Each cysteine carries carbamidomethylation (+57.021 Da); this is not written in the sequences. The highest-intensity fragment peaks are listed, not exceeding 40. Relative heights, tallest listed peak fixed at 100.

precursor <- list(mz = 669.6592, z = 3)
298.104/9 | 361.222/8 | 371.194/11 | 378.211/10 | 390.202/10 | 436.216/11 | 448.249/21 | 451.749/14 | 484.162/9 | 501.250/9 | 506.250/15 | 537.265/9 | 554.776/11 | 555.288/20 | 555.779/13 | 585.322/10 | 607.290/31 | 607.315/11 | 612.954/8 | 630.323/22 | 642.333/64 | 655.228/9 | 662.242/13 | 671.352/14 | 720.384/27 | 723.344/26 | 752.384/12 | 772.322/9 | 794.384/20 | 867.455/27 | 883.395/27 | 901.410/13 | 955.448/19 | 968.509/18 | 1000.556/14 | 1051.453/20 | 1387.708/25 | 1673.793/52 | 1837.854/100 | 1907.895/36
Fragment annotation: y3+ (361.222), y4+ (448.249), y6+ (642.333), y7++ (378.211), y8++ (451.749), y11++ (630.323), y12+ (1387.708), y15+ (1673.793), y16+++ (612.954), y17+ (1907.895)
Call: VAYGDNQEEVFLGHSVSR, probability 99%
Precursor error: +3.2 ppm | Explained intensity: 32% | Bonds covered: 10 of 17 | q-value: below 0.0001 | Residues the ladder does not order: G4-N6, E8-V10, G13-H14, V16-R18

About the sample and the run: The sample comes from Brucella abortus. Sample details: material: cell lysate; extract: Strep-tag affinity pull-down of MpcA (MagStrep XT beads). Digestion was done with trypsin. The measurements were made on timsTOF Pro.